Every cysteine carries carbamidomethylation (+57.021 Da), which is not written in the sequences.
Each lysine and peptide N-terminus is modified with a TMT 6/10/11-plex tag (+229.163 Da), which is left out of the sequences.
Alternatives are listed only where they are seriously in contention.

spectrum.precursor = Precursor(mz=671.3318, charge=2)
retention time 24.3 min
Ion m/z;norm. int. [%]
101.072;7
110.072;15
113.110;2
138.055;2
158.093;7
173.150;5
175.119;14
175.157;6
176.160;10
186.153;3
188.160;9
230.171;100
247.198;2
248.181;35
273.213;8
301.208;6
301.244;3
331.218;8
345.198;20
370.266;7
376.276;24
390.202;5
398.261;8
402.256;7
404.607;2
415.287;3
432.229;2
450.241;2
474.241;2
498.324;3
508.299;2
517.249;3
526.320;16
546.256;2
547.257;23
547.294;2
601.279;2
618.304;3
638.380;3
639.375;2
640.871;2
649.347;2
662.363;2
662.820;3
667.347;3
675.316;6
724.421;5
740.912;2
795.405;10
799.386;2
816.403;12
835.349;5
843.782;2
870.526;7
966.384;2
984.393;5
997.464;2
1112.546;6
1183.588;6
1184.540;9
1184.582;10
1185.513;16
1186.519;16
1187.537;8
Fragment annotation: 230.171 [cleaved tag], 376.276 [y1], 547.257 [b3], 345.198 [b1], 795.405 [y4], 101.072 [immonium Q], 675.316 [b4], 835.349 [b5], 662.820 [parent-NH3++], 667.347 [y3], 997.464 [y6], 432.229 [b2], 966.384 [b6]
Peptide: DSDQCMK
Assignment confidence: almost certain
Could also be: none found
Precursor error: +1.5 ppm | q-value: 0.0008 | Source protein: Hemicentin-1 (LOC100692872, A0A669EQ40) | Location: 94-100 | Order taken from the database: none

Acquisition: Source organism: Oreochromis niloticus niloticus. Experimental condition: fraction: 5. The digestion used trypsin. Measured on Q Exactive (HCD).